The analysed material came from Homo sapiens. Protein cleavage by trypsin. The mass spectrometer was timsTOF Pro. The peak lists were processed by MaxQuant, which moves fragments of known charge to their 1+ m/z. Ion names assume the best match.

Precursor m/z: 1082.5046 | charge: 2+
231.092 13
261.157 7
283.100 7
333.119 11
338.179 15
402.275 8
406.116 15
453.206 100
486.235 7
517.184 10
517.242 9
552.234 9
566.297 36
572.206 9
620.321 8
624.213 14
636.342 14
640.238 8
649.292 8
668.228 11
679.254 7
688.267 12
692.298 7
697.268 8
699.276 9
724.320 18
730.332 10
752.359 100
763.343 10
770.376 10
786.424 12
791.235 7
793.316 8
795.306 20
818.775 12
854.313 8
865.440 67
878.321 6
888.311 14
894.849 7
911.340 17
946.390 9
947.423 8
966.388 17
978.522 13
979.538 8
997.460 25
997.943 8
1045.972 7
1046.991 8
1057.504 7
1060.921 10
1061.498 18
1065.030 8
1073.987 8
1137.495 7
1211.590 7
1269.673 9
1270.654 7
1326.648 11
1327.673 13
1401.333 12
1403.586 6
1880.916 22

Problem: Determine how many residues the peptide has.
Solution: 18 residues long.

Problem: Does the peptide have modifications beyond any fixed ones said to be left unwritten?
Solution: Yep: carbamidomethylation on C5 and deamidation on N16.

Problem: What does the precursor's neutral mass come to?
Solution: First m/z − 1.00728, then × 2: 2162.995 Da.

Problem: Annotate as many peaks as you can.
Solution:
338.179 y(2) +YR
453.206 y(3) +N(deam)
566.297 y(4) +I
752.359 y(6) +GE
865.440 y(7) +L
978.522 y(8) +L
1269.673 y(10) +YQ
1326.648 y(11) +G
997.460 y(16)(2+)
1046.991 y(17)(2+) +V
878.321 b(8)-NH3
1073.987 precursor-NH3(2+)

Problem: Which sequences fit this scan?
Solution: AVYTC(cam)NEGYQLLGEIN(deam)YR, very high, 98%

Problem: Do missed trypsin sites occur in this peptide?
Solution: None were missed.